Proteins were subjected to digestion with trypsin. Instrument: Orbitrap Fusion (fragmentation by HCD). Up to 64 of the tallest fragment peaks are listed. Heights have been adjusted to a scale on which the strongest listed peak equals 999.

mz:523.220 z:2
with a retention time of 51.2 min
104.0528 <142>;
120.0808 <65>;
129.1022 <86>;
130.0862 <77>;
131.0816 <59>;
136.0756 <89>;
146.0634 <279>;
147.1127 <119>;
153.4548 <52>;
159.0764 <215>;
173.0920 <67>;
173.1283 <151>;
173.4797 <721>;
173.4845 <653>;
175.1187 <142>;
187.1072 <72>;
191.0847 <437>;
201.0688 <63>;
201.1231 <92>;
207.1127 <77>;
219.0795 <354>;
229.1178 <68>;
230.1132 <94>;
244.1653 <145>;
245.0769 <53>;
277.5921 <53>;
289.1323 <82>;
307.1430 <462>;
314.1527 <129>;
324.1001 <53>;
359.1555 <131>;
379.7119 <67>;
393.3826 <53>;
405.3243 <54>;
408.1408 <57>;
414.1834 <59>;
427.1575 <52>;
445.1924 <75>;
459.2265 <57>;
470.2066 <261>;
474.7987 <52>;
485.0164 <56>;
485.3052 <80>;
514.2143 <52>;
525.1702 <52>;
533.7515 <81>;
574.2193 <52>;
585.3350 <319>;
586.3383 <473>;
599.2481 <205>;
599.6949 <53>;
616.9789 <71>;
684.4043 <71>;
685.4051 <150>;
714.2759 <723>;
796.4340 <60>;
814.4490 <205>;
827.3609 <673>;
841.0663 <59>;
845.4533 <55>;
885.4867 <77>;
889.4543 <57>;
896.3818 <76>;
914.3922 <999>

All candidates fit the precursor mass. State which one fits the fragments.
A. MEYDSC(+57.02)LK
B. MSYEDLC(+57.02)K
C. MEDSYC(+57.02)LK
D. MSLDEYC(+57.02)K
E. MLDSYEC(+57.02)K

MSLDEYC(+57.02)K, candidate D.

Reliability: confident, 99%
Matched peaks: y7 = 914.3922; y5 = 714.2759; y6 = 827.3609; y2 = 307.1430; a2 = 191.0847; b2 = 219.0795; y3 = 470.2066; y4 = 599.2481; internal SL-CO = 173.1283; immonium M = 104.0528; b3-H2O = 314.1527; y1 = 147.1127; internal SL = 201.1231; immonium Y = 136.0756; y1-H2O = 129.1022; y2-H2O = 289.1323; y1-NH3 = 130.0862; y7-H2O = 896.3818; internal SLDE = 445.1924; internal LD = 229.1178; b2-H2O = 201.0688; y6++ = 414.1834; internal DEY = 408.1408; internal YC(+57.02) = 324.1001; internal DE = 245.0769; prec-H2O++ = 514.2143
Further peaks fit a co-eluting peptide: TGAEVPALER (2+, m/z 521.78): b2 = 159.0764; y1 = 175.1187; b3 = 230.1132; b4 = 359.1555; y5 = 585.3350; y6 = 684.4043